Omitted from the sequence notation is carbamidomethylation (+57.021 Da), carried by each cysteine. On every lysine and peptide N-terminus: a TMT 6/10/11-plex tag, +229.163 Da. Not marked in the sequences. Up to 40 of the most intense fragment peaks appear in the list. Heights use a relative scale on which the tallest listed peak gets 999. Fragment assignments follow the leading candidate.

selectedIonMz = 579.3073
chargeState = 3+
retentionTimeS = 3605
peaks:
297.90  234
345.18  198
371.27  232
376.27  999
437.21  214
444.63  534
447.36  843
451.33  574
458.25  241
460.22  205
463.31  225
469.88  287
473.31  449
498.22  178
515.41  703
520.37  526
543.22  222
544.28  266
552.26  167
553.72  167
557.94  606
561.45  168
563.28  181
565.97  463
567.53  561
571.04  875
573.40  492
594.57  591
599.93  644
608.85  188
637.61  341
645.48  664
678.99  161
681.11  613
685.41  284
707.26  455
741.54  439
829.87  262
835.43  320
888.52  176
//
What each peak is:
  297.90 b4 2+
  371.27 b5 2+
  376.27 y1
  447.36 y2
  451.33 b6 2+
  498.22 y6 2+
  515.41 b7 2+
  573.40 p-H2O 3+
  594.57 b4
  645.48 b9 2+
  681.11 b10 2+
  707.26 y4
  741.54 b5
  835.43 y5
Sequence: GIGHFCQEMAK, 98%
Precursor error: +2.8 ppm | Protein: Serine dehydratase-like (SDSL, Q96GA7) | Residues: 51-61 | Taxon: Homo sapiens | Residues whose order the peaks leave open: G1-H4, E8-M9

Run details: Organism: Homo sapiens. The sample: run type: fraction series; material: hiPSC-derived pancreatic endocrine cells and adult pancreatic islets (mixed in TMT pool); extract: basic pH reversed-phase peptide fraction. Proteolytic enzyme: trypsin. Instrument: Orbitrap Fusion; fragmentation: CID. Fragment masses are of low resolution, good to about 0.5 m/z.